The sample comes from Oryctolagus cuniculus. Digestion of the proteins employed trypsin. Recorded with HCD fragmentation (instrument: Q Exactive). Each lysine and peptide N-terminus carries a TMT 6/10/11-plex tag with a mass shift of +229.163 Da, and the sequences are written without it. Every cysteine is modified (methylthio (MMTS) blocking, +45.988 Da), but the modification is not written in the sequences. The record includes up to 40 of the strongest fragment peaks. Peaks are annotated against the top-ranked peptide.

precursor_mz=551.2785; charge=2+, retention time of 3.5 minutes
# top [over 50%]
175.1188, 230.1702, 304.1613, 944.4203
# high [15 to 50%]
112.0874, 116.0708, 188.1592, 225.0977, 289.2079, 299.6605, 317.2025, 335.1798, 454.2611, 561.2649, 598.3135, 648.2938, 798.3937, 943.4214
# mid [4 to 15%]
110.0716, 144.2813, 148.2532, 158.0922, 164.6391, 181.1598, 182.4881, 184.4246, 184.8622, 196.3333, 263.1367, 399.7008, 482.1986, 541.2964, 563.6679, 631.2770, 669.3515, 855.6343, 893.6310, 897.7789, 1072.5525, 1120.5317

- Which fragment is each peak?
  175.1188 -> y1 | 304.1613 -> y2 | 230.1702 -> tag ion | 299.6605 -> b4(2+) | 317.2025 -> b1 | 454.2611 -> b2 | 648.2938 -> y6 | 335.1798 -> b5(2+) | 798.3937 -> b6 | 598.3135 -> b4 | 112.0874 -> immonium R-17 | 225.0977 -> internal-HS | 561.2649 -> y5 | 289.2079 -> a1 | 110.0716 -> immonium H | 541.2964 -> b3 | 399.7008 -> b6(2+) | 158.0922 -> y1-17 | 669.3515 -> b5

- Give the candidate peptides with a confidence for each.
  SHSGAEER, probability 0.99

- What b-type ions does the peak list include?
  b1, b2, b3, b4, b5 and b6.